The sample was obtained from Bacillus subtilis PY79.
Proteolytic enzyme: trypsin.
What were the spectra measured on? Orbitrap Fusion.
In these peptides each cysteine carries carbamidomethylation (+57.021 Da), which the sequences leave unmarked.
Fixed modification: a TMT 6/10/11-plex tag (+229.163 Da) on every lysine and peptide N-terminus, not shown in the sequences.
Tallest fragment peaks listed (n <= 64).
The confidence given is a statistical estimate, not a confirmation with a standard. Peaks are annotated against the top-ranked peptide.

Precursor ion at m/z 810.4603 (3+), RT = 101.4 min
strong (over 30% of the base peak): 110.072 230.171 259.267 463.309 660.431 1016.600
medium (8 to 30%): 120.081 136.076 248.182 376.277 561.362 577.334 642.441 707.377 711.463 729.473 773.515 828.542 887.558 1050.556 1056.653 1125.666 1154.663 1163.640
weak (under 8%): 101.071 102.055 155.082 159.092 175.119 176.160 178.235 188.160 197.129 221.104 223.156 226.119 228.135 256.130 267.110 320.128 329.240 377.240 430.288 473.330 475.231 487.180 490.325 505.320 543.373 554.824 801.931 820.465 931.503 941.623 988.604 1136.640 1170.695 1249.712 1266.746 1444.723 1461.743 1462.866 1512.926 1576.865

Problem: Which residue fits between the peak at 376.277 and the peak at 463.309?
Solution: That is a gap of 87.032, so it matches serine (S) (residue mass 87.032).

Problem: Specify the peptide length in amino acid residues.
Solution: Peptide length = 17 residues.

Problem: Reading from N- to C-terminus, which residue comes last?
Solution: K, lysine.

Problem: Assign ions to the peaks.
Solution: [(376.277, "y1+"), (463.309, "y2+"), (707.377, "y4+"), (820.465, "y5+"), (1050.556, "y7+"), (1163.640, "y8+"), (377.240, "b1+"), (490.325, "b2+"), (561.362, "b3+"), (660.431, "b4+"), (773.515, "b5+"), (887.558, "b6+"), (1016.600, "b7+"), (577.334, "b8++"), (1266.746, "b9+"), (223.156, "y2-H2O++"), (931.503, "y6-H2O+"), (1136.640, "b8-NH3+"), (1249.712, "b9-NH3+"), (1462.866, "b11-H2O+"), (988.604, "a7+"), (228.135, "int LN"), (267.110, "int EH"), (102.055, "imm. E"), (110.072, "imm. H"), (120.081, "imm. F"), (230.171, "tag ion")]

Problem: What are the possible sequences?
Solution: FIAVLNEHILTELEN(deam)SK
Match confidence: 99%
Other candidates: n/a

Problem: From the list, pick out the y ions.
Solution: y1, y2, y4, y5, y7 and y8.